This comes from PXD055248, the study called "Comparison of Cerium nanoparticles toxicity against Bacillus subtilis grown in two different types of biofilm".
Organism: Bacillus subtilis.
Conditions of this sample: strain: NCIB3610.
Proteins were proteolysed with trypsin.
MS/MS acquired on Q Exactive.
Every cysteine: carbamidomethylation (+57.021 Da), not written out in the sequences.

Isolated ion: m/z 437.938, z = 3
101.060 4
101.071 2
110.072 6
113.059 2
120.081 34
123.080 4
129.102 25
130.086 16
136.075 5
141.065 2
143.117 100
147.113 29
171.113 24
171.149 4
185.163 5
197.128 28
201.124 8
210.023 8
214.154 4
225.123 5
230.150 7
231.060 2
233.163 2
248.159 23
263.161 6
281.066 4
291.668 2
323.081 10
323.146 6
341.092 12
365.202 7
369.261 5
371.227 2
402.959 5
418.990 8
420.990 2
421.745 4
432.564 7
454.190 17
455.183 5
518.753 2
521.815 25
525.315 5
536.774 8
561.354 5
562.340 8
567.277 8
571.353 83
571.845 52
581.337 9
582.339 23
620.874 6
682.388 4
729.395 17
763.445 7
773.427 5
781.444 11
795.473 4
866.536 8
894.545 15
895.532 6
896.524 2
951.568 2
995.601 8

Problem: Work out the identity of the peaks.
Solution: 147.11 y1, 248.16 y2, 561.35 y5, 773.43 y7, 521.82 y9^2, 571.35 y10^2, 620.87 y11^2, 171.11 b2, 951.57 b9, 129.10 y1-18, 130.09 y1-17, 230.15 y2-18, 562.34 y10-18^2, 143.12 a2, 201.12 LS internal, 369.26 VLR internal

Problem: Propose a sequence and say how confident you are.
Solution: AVVLRPDLSLTK
Match confidence: 0.99

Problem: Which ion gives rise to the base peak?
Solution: mz=143.117; ion=a2; description=the first 2 residues (AV), charge 1+, minus CO

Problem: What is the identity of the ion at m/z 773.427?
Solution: m/z 773.427 represents y7, namely the last 7 residues (PDLSLTK), charge 1+.

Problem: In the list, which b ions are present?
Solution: b2 and b9.

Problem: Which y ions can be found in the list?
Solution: y1, y2, y5, y7, y9, y10 and y11.